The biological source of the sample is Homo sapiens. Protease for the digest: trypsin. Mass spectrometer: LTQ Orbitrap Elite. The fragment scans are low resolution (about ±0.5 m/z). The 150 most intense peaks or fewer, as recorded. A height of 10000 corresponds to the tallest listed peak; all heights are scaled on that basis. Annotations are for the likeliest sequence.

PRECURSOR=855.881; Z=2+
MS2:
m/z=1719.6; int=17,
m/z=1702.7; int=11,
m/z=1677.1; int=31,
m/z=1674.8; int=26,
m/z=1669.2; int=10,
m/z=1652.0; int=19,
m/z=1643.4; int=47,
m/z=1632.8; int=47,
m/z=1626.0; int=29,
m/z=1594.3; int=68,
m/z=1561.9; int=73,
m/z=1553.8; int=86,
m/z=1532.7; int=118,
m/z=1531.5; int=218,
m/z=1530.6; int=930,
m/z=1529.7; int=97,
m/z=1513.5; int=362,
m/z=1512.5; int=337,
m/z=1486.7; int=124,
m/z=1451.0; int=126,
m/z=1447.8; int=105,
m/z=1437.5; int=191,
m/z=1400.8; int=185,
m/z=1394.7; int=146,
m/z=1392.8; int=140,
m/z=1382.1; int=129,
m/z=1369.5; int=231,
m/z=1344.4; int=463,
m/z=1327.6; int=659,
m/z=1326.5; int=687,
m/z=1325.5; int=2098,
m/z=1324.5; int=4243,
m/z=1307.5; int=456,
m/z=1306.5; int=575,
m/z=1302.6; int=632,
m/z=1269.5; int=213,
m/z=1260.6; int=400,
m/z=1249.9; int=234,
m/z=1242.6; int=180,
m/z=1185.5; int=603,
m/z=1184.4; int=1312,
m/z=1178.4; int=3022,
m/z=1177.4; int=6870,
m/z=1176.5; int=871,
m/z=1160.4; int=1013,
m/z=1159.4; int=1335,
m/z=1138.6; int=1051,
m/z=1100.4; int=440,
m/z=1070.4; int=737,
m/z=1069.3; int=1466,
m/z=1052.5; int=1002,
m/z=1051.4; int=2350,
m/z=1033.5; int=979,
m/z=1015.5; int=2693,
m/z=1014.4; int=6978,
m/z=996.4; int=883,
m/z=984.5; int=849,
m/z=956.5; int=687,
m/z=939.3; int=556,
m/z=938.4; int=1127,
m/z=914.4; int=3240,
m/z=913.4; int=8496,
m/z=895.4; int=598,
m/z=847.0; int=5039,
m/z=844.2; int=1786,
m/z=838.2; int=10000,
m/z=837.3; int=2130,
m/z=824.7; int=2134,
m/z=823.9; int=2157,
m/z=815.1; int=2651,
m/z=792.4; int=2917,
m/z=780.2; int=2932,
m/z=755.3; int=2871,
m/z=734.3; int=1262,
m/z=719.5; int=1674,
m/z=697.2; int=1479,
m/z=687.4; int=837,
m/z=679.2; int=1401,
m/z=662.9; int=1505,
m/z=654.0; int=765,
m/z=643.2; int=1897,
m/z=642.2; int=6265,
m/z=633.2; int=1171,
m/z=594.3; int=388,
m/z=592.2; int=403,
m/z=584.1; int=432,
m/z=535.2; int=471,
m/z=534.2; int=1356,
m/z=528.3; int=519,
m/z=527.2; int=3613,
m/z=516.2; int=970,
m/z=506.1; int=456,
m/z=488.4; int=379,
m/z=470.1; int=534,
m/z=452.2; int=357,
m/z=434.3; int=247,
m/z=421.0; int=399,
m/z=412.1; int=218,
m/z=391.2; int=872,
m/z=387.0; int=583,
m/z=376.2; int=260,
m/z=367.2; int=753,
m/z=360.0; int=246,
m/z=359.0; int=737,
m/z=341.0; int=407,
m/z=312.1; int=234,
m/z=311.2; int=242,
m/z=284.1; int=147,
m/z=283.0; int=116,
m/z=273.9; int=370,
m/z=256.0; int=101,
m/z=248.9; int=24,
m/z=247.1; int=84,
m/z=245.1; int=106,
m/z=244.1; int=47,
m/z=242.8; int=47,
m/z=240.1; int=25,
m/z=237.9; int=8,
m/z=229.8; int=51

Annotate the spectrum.
- 367.2: y2
- 527.2: y3
- 642.2: y4
- 755.3: y5
- 913.4: y7
- 1014.4: y8
- 1177.4: y9
- 1324.5: y10
- 662.9: y10++
- 719.5: y11++
- 387.0: b4
- 534.2: b5
- 697.2: b6
- 956.5: b9
- 1069.3: b10
- 1184.4: b11
- 1344.4: b12
- 1530.6: b13
- 895.4: y7-H2O
- 996.4: y8-H2O
- 1306.5: y10-H2O
- 516.2: b5-H2O
- 679.2: b6-H2O
- 780.2: b7-H2O
- 837.3: b8-H2O
- 938.4: b9-H2O
- 1051.4: b10-H2O
- 1512.5: b13-H2O
- 1513.5: b13-NH3
- 506.1: a5
- 847.0: precursor-H2O++
- 528.3: y3 13C
- 535.2: b5 13C
- 643.2: y4 13C
- 914.4: y7 13C
- 1015.5: y8 13C
- 1052.5: b10-H2O 13C
- 1070.4: b10 13C
- 1178.4: y9 13C
- 1185.5: b11 13C
- 1325.5: y10 13C
- 1531.5: b13 13C

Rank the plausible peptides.
GTDIM(+15.99)YTGTLDC(+57.02)WR(+6.02)
Estimated confidence: secure